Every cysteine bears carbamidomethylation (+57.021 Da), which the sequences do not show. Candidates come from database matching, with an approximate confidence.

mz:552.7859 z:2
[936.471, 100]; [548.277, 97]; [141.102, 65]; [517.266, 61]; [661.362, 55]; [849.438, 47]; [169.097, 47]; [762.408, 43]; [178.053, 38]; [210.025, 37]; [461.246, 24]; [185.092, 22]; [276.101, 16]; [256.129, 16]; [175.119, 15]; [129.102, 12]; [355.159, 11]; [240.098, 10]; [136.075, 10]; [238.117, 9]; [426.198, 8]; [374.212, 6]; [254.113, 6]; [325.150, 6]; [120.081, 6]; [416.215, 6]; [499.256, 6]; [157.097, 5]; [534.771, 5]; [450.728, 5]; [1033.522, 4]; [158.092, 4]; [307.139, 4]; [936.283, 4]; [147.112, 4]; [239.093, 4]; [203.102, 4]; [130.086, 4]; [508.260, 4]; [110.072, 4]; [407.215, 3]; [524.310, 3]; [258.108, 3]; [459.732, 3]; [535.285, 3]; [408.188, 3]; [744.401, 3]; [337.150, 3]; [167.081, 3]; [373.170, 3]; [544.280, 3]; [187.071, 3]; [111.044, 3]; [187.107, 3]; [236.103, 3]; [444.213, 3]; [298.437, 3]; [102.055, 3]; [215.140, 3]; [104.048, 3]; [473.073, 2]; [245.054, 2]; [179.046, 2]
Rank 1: APSSTISSGAAR [very strong]
Modified residues: none
Molecular formula: C44H77N15O18
Theoretical neutral mass: 1103.5571 Da
Intensity explained: 74%
Backbone bonds with an ion: 9 of 11
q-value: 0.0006
Neutral mass: 1103.557 Da
Stretches of unproven order: G9-A11
Fragment assignments:
ion	m/z
a2	141.10
internal-PS-CO	157.10
y1-NH3	158.09
internal-PS-H2O	167.08
b2	169.10
y1	175.12
internal-PS	185.09
internal-TI	215.14
b3-H2O	238.12
b3	256.13
b4-H2O	325.15
internal-PSST	373.17
y4	374.21
y9-H2O(2+)	416.22
b5-H2O	426.20
b5	444.21
y10-H2O(2+)	459.73
y5	461.25
y11-H2O(2+)	508.26
y11(2+)	517.27
y6	548.28
y7	661.36
y8-H2O	744.40
y8	762.41
y9	849.44
y10	936.47
y11	1033.52

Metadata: Species in the dataset: Dictyostelium discoideum and Salmonella enterica subsp. enterica serovar Typhimurium str. 14028S. Sample conditions: fraction: gel slice 1. Digested with trypsin. The fragmentation method was HCD, and the measurements were made on Q Exactive.